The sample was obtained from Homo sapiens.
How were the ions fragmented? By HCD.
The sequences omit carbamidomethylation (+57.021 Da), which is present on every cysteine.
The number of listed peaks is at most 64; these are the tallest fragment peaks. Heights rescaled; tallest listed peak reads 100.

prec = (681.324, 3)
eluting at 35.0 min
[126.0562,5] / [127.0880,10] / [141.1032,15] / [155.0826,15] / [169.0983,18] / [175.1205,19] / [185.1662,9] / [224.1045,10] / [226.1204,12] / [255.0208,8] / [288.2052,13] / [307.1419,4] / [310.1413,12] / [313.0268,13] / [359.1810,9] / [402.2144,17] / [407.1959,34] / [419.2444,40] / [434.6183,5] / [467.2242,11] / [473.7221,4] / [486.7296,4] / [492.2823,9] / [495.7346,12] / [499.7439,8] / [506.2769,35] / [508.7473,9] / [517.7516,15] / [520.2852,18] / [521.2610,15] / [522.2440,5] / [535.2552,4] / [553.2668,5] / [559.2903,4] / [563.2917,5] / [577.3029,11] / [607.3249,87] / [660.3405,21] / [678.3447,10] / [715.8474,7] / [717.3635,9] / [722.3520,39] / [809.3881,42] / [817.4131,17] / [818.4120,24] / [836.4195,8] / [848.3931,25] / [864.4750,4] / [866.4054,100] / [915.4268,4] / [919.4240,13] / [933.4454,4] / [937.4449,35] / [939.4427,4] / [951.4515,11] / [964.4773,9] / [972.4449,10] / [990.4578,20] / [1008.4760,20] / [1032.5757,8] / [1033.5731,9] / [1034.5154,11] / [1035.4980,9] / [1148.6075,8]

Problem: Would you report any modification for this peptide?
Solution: No, nothing to report.

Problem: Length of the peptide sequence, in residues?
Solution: Residues: 21.

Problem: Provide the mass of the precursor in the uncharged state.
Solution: The calculation (m/z − 1.00728) × 3 returns 2040.950 Da.

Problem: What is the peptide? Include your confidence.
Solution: PPPDLGTGTDGPAGSDTSPFR (prob. 99%)

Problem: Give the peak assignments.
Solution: 175.12 = y1, 419.24 = y3, 506.28 = y4, 607.32 = y5, 722.35 = y6, 809.39 = y7, 866.41 = y8, 937.44 = y9, 517.75 = y10++, 407.20 = b4, 520.29 = b5, 577.30 = b6, 678.34 = b7, 836.42 = b9, 951.45 = b10, 1008.48 = b11, 402.21 = y3-NH3, 848.39 = y8-H2O, 919.42 = y9-H2O, 508.75 = y10-H2O++, 915.43 = y19-H2O++, 559.29 = b6-H2O, 660.34 = b7-H2O, 717.36 = b8-H2O, 818.41 = b9-H2O, 933.45 = b10-H2O, 990.46 = b11-H2O, 492.28 = a5, 127.09 = internal GP-CO, 141.10 = internal PA-CO, 155.08 = internal GP, 169.10 = internal PA, 226.12 = internal GPA, 310.14 = internal PPD

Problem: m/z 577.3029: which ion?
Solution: The annotation at m/z 577.3029 is b6, which stands for the first 6 residues (PPPDLG), charge 1+.

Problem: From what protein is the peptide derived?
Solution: tRNA (adenine(58)-N(1))-methyltransferase catalytic subunit TRMT61A (TRMT61A, Q96FX7), residues 246 to 266.